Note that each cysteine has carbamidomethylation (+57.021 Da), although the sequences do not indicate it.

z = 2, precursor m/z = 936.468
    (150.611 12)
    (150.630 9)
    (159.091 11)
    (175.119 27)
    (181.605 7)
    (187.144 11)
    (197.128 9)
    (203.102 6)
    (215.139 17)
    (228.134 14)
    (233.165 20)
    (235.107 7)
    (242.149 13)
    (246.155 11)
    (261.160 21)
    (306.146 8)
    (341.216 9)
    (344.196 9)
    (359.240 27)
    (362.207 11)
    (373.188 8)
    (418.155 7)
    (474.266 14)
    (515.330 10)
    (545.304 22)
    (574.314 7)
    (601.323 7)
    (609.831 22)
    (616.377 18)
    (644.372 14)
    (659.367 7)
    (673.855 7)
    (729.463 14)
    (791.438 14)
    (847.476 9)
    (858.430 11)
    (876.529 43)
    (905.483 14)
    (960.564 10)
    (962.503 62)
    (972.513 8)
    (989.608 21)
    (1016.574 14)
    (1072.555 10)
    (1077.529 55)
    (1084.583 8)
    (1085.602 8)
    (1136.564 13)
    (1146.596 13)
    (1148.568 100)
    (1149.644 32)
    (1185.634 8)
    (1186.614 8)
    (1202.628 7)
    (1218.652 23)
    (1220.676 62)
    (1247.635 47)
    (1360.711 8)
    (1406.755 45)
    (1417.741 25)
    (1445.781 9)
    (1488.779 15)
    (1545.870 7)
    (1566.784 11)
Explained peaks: y1+ = 175.119, y5+ = 515.330, y6+ = 616.377, y7+ = 729.463, y8+ = 876.529, y9+ = 989.608, y10+ = 1149.644, y11+ = 1220.676, y12+ = 1406.755, y13+ = 1566.784, b3+ = 306.146, internal GGL = 228.134, internal GGLL = 341.216, internal CWA = 418.155, imm(W) = 159.091
Top hit: TGFCWACIFLTGGLLR
Confidence in the match: almost certain
Mods: only the fixed ones
Share of listed intensity explained: 29%
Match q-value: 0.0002
Protein match: Cation-transporting ATPase (anne, A8DZ26)
Stretches of unproven order: T1-F3, G12-L15
Looks chimeric with: IFTIEKNIGMAVAGLVADGNFVADIAR, 3+, precursor 935.84. Ions: y2+ = 246.155, b2+ = 261.160, y3+ = 359.240, b3+ = 362.207, y4+ = 474.266, y5+ = 545.304, y6+ = 644.372, y7+ = 791.438, y8+ = 905.483, y9+ = 962.503, b9+ = 1016.574, y10+ = 1077.529, y11+ = 1148.568, b11+ = 1218.652, y12+ = 1247.635, y13+ = 1360.711, y14+ = 1417.741, b14+ = 1445.781, y15+ = 1488.779

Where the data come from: Sample origin: Drosophila melanogaster. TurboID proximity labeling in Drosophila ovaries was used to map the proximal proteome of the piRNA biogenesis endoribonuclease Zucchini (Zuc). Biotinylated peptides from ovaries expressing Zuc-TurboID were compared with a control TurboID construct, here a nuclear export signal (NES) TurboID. Protease for the digest: trypsin. Spectra from Orbitrap Eclipse, fragmentation method HCD.